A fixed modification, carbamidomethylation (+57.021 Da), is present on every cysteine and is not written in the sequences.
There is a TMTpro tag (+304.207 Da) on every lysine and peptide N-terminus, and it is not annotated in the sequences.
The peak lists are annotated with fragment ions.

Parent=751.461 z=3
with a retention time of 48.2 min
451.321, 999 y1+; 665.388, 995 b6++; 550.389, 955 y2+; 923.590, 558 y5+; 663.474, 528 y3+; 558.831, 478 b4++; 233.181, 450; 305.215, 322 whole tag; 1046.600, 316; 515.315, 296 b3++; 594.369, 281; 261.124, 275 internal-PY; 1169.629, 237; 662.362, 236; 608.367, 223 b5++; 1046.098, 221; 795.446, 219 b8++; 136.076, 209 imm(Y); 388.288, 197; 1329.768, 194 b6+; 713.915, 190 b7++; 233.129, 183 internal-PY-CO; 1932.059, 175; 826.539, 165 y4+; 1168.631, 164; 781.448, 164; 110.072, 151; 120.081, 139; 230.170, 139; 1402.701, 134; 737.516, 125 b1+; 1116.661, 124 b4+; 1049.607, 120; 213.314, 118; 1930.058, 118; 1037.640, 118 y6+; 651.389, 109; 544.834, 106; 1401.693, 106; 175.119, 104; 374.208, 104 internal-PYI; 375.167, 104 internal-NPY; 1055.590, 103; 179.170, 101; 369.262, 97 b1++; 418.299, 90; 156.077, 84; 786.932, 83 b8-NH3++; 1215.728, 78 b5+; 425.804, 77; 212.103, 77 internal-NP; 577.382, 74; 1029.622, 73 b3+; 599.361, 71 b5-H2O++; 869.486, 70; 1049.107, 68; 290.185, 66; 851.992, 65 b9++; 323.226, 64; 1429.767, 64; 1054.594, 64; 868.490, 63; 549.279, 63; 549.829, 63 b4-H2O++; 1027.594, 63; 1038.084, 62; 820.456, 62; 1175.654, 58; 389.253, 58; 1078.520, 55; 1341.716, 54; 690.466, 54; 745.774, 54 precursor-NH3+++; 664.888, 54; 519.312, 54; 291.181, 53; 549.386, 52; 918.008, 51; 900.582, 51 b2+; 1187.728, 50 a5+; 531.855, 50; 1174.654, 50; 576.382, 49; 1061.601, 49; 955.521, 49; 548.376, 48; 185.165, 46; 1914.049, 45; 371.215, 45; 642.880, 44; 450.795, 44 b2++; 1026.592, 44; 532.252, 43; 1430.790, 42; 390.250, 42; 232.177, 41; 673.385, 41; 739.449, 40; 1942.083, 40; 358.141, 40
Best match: KYESVNPYIVK 90%
Modified residues: only the fixed ones | Chemical formula: C87[13C]21H173N17[15N]6O27 | Calculated mass: 2251.3398 Da | Matched intensity: 56% | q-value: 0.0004 | Precursor neutral mass: 2251.361 Da | Stretches of unproven order: none

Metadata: Organism(s): Homo sapiens. Experimental condition: material: cells; health: childhood B cell precursor acute lymphoblastic leukemia; extract: soluble protein after heat treatment; fraction: 55. The sample was digested using trypsin. Instrument: Q Exactive HF (fragmentation by HCD).